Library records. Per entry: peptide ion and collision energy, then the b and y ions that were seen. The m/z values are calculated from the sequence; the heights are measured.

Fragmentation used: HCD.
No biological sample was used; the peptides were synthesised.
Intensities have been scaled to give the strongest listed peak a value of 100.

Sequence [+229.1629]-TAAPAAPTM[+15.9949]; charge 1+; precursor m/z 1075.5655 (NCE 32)
166.053 3 y1
267.101 3 y2
331.218 10 b1
364.154 31 y3
402.255 32 b2
435.191 9 y4
473.292 100 b3
570.345 8 b4
603.281 16 y6
641.382 65 b5
674.318 3 y7
712.419 94 b6
809.472 2 b7
910.520 5 b8

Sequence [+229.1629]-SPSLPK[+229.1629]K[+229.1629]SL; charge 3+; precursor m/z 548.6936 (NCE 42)
219.134 1 y2
317.202 100 b1
414.255 2 b2
467.328 3 y4++
501.287 27 b3
515.855 49 y5++
534.845 6 b6++
572.397 12 y6++
576.392 13 y3
614.371 24 b4
615.913 7 y7++
664.439 58 y8++
933.650 3 y4
1030.703 19 y5
1143.786 2 y6
1230.819 2 y7

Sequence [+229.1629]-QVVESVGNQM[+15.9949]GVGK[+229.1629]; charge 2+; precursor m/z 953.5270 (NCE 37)
358.229 100 b1
376.276 25 y1
433.297 62 y2
457.297 78 b2
532.366 12 y3
556.366 53 b3
589.387 38 y4
685.408 58 b4
736.422 4 y5
772.440 43 b5
864.481 3 y6
871.509 21 b6
928.530 13 b7
978.524 1 y7
1035.545 7 y8
1042.573 17 b8
1134.614 2 y9
1170.632 13 b9
1221.646 3 y10
1350.688 3 y11
1449.757 2 y12
1548.825 2 y13

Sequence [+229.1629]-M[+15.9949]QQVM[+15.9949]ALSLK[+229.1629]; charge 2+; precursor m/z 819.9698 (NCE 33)
376.276 100 y1
377.206 35 b1
454.278 1 y6++
489.360 40 y2
505.264 16 b2
576.392 72 y3
633.323 22 b3
689.476 30 y4
732.391 21 b4
760.513 37 y5
879.427 4 b5
907.548 13 y6
950.464 3 b6
1006.617 6 y7
1063.548 4 b7
1134.675 3 y8
1150.580 3 b8
1262.734 4 y9

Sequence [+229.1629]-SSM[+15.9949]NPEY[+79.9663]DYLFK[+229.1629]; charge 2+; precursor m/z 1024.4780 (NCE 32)
317.202 22 b1
376.276 100 y1
404.234 16 b2
523.344 42 y2
551.270 15 b3
636.428 19 y3
665.313 34 b4
692.325 5 y8++
749.347 5 y9++
799.492 50 y4
891.408 8 b6
914.518 10 y5
1157.548 8 y6
1249.465 15 b8
1383.644 30 y8
1497.686 8 y9
1525.612 5 b10
1672.680 5 b11

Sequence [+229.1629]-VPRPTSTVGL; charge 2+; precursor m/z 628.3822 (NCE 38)
132.102 17 y1
189.123 35 y2
288.192 8 y3
329.239 100 b1
389.239 1 y4
390.750 5 b5++
434.266 10 b6++
484.790 45 b7++
534.324 40 b8++
562.835 53 b9++
582.393 7 b3
674.372 7 y7
830.473 2 y8
867.525 1 b6
927.526 86 y9
968.573 11 b7
1067.641 4 b8
1124.662 4 b9

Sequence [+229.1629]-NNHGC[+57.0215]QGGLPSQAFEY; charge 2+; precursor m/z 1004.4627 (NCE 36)
182.081 2 y1
311.124 1 y2
344.213 7 b1
458.192 2 y3
458.256 13 b2
527.738 100 b8++
584.280 46 b9++
595.315 24 b3
632.806 2 b10++
652.336 12 b4
676.322 5 b11++
740.352 7 b12++
775.870 5 b13++
812.367 12 b5
841.373 3 y7
940.426 11 b6
997.447 8 b7
1054.469 33 b8
1167.553 31 b9

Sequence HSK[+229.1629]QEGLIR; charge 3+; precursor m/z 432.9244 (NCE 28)
175.119 13 y1
225.098 17 b2
288.203 2 y2
291.682 7 b3++
355.711 9 b4++
420.232 12 b5++
448.743 4 b6++
458.309 15 y4
505.285 11 b7++
536.837 43 y7++
561.827 7 b8++
580.353 100 y8++
587.351 8 y5
715.410 7 y6

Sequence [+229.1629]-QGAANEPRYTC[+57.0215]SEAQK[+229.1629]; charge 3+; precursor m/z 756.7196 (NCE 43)
358.229 70 b1
376.276 71 y1
415.250 41 b2
486.287 61 b3
504.334 33 y2
557.324 51 b4
575.371 55 y3
671.367 73 b5
704.414 14 y4
734.874 100 y10++
791.446 29 y5
800.410 91 b6
847.394 13 b13++
946.942 8 b15++
951.477 17 y6
955.965 22 y15++
1052.524 13 y7
1216.627 9 b9

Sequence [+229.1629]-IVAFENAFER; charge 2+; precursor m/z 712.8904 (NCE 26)
175.119 65 y1
304.162 3 y2
343.254 100 b1
442.323 51 b2
451.230 4 y3
513.360 29 b3
522.267 5 y4
636.310 38 y5
660.428 16 b4
765.353 10 y6
789.471 34 b5
903.514 9 b6
912.421 16 y7
974.551 20 b7
983.458 33 y8
1082.526 69 y9
1121.619 10 b8
1250.662 24 b9

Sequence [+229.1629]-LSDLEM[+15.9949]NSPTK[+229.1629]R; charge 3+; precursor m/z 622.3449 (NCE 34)
175.119 32 y1
266.692 6 y2++
343.254 27 b1
365.742 29 y4++
409.258 14 y5++
430.286 8 b2
466.280 17 y6++
539.797 25 y7++
545.313 100 b3
658.397 31 b4
660.861 38 y9++
761.890 20 y11++
787.440 66 b5
817.509 8 y5
845.958 18 b11++
931.552 5 y6
934.475 5 b6

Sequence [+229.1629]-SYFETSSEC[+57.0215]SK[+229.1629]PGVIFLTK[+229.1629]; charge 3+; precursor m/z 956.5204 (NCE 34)
317.202 25 b1
376.276 30 y1
477.323 33 y2
480.266 20 b2
552.355 4 y8++
590.407 23 y3
627.334 14 b3
730.984 15 y9++
737.476 35 y4
756.377 23 b4
774.500 11 y10++
850.560 29 y5
854.515 18 y11++
857.424 12 b5
882.929 100 b11++
919.036 7 y12++
931.456 3 b12++
944.456 9 b6
949.628 5 y6
959.966 16 b13++
962.553 10 y13++
1006.069 10 y14++
1009.501 33 b14++
1031.488 5 b7
1056.592 14 y15++
1066.043 19 b15++
1103.703 79 y8
1121.114 9 y16++
1139.577 14 b16++
1160.531 10 b8
1194.648 11 y17++
1196.119 10 b17++
1246.643 4 b18++
1276.180 7 y18++
1407.594 3 b10
1764.851 2 b11

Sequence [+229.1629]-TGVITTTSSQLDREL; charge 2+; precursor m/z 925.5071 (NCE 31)
331.218 38 b1
388.239 30 b2
417.246 100 y3
487.308 80 b3
532.273 5 y4
600.392 53 b4
645.357 4 y5
701.440 25 b5
773.415 3 y6
795.438 26 b13++
802.487 14 b6
859.960 23 b14++
860.447 37 y7
947.479 12 y8
990.567 7 b8
1048.527 9 y9
1077.599 6 b9
1149.575 11 y10
1205.657 7 b10
1250.622 31 y11
1318.742 5 b11
1363.706 26 y12
1433.769 20 b12
1462.775 4 y13
1519.796 15 y14